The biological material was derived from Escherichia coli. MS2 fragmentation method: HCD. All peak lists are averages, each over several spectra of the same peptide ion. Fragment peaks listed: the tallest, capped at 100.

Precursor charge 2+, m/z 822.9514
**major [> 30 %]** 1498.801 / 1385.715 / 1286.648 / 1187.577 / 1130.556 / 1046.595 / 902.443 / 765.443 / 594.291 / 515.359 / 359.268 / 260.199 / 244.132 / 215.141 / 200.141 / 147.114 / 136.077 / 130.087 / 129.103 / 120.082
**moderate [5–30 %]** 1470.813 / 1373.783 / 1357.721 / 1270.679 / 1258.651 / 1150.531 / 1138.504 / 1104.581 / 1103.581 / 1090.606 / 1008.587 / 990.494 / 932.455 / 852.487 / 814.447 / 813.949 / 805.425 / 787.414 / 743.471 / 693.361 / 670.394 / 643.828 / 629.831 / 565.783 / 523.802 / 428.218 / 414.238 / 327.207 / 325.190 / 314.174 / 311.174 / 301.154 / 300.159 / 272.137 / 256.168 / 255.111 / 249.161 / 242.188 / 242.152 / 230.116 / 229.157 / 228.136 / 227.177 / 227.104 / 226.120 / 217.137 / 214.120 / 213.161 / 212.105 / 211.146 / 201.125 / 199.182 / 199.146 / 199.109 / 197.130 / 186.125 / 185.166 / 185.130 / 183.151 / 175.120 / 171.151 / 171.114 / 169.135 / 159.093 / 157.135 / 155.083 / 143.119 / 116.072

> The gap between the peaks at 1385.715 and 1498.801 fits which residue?
With a residue mass of 113.084, leucine or isoleucine (L/I) matches the gap of 113.086.

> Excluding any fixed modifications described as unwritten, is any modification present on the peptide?
No.

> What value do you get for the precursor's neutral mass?
Using (m/z − 1.00728) × 2, the mass is 1643.888 Da.

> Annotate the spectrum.
147.114: y1, 129.103: y1-H2O, 260.199: y2, 1385.715: b13, 1286.648: b12, 1187.577: b11, 1130.556: b10, 765.443: y14(2+), 902.443: b8, 515.359: y5, 130.087: y1-NH3, 120.082: imm(F), 359.268: y3, 594.291: b11(2+), 215.141: int. TL, 1498.801: b14, 1357.721: a13, 185.166: int. VI-CO, 272.137: b2, 255.111: b2-NH3, 1258.651: a12, 643.828: b12(2+), 814.447: precursor-NH3(2+), 787.414: b7, 213.161: int. VI, 1373.783: y13, 813.949: precursor-H2O(2+), 743.471: y7, 242.188: y2-H2O, 1470.813: a14, 197.130: int. TL-H2O, 171.151: int. VV-CO, 199.109: int. PT, 256.168: int. GVV, 693.361: b13(2+), 565.783: b10(2+), 171.114: int. LG, 143.119: int. LG-CO, 199.146: int. VV

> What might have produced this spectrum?
- DRPTLGFDIDGVVIK | almost certain, 99%

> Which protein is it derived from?
DNA ligase (ligA, P15042), residues 276 to 290.

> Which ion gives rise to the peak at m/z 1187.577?
Ion b11 is the peak at m/z 1187.577: the first 11 residues (DRPTLGFDIDG), charge 1+.